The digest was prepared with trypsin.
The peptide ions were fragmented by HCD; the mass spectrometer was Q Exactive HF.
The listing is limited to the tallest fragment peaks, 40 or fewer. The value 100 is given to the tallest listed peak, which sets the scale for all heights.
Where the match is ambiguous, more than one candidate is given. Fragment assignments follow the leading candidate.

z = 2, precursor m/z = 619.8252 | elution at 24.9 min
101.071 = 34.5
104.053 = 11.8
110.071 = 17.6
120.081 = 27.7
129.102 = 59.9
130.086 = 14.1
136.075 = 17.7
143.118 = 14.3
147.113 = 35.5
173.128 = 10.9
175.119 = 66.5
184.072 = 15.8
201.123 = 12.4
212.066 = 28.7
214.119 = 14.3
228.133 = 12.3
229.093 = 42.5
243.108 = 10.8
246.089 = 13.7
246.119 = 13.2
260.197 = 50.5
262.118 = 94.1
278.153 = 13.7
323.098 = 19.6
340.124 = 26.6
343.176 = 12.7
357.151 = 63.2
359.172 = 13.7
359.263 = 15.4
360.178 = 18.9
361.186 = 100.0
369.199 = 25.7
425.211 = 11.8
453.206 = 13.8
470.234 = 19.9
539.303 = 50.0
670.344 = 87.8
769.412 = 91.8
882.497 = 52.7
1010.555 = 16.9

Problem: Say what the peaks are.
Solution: y(1) 175.119, y(3) 369.199, y(5) 539.303, y(6) 670.344, y(7) 769.412, y(8) 882.497, y(9) 1010.555, b(2) 229.093, b(3) 357.151, b(4) 470.234, b(2)-NH3 212.066, b(3)-NH3 340.124, b(4)-NH3 453.206, int(GIG) 228.133, int(NQ) 243.108, int(MGIG) 359.172, imm(Q) 101.071, imm(M) 104.053, imm(H) 110.071

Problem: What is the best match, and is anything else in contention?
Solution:
* NNQLVMGIGHR: very strong